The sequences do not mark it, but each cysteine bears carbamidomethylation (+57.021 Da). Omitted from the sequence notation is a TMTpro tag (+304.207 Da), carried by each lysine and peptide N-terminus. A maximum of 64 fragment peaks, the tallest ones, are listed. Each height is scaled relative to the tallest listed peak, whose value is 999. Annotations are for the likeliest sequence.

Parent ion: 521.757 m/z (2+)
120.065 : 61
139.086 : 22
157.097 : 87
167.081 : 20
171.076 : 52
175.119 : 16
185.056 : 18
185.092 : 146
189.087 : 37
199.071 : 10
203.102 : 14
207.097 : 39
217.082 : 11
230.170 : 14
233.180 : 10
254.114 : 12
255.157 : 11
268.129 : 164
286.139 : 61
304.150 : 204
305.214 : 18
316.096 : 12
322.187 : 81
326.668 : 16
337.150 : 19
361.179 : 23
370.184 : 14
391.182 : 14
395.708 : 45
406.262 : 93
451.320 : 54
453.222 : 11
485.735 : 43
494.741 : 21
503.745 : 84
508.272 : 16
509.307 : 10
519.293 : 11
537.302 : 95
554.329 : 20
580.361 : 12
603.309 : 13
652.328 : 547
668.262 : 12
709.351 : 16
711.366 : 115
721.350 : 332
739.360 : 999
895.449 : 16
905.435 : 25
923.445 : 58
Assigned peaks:
- y1 +T, 120.065
- y2 +S, 207.097
- y3 +P, 304.150
- y4 +S, 391.182
- b1 +T, 406.262
- b2 +M, 537.302
- b3 +D, 652.328
- b4 +S, 739.360
- b6 +PS, 923.445
- y2-H2O, 189.087
- y3-H2O, 286.139
- b2-H2O, 519.293
- b4-H2O, 721.350
- b6-H2O, 905.435
- a2, 509.307
- a4, 711.366
- a6, 895.449
- int. SP-CO, 157.097
- int. SP-H2O, 167.081
- int. SP, 185.092
- intact tag, 305.214
Best candidate: TMDSPST (99%)
PTMs: only the fixed ones; Share of listed intensity explained: 78%; Bonds covered: 6 of 6; Protein match: Acetyl-CoA carboxylase 1 (Acaca, Q5SWU9); Position in protein: 2339-2345; Protein's organism: Mus musculus

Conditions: The sample is from Mus musculus. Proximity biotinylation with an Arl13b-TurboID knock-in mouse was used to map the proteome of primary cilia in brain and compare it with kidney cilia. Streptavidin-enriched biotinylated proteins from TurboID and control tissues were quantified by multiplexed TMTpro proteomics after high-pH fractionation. The sample: extract: streptavidin-enriched biotinylated proteins; fraction: fraction 1. Protease used: trypsin. Dissociation method: HCD.